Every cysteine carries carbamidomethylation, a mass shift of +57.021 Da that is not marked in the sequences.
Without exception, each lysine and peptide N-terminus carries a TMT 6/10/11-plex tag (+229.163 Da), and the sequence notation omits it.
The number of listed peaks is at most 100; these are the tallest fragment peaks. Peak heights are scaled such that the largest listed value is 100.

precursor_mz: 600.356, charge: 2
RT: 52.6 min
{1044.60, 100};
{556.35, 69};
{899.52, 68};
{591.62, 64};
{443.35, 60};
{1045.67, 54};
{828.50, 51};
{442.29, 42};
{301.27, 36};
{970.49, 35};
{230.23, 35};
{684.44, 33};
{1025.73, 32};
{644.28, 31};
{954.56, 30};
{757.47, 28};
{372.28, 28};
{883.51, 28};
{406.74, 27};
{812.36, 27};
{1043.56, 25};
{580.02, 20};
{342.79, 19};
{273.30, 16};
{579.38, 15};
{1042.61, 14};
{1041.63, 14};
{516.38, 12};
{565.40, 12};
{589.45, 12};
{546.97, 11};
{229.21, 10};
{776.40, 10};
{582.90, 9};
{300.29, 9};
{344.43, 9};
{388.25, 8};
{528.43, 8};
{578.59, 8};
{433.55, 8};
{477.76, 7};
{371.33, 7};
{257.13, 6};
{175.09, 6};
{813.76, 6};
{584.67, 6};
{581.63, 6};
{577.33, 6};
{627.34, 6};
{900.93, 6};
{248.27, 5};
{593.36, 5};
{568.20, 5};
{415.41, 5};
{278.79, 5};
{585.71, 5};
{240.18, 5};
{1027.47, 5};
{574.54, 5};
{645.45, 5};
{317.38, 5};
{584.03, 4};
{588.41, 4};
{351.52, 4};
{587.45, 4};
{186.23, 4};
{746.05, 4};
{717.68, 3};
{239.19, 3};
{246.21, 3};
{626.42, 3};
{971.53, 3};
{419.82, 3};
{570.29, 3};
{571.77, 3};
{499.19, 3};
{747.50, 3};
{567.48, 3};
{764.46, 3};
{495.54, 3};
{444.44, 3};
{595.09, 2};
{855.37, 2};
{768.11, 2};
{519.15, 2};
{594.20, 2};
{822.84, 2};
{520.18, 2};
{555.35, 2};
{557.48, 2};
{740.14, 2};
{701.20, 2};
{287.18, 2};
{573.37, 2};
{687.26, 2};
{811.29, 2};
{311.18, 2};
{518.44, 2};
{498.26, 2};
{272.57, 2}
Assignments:
b4 556.35
y9 899.52
prec-H2O^2 591.62
b3 443.35
y8 828.50
b1 301.27
b5 684.44
b9 1025.73
y6 644.28
b8 954.56
y7 757.47
b2 372.28
b7 883.51
b6 812.36
a1 273.30
y5 516.38
y2-NH3 229.21
y4 388.25
a4 528.43
y1 175.09
y6-NH3 627.34
y6+i 645.45
y2 246.21
b3+i 444.44
b4+i 557.48
ID: AAAIQQAAAR
Match confidence: 99%
Intensity explained: 49%; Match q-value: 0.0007; From protein: Tuftelin-interacting protein 11 (PAPYR_3200, A0ABQ8UQ14); Protein positions: 407-416; Observed mass: 1198.697 Da; Order not fixed by the main ion series: none

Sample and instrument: The sample was sourced from Paratrimastix pyriformis. Sample conditions: material: cells; tmt channels: differential centrifugation subcellular fractions (LOPIT). Digest: trypsin. Instrument = Orbitrap Fusion; fragmentation = CID. Fragment m/z values are accurate only to about 0.5.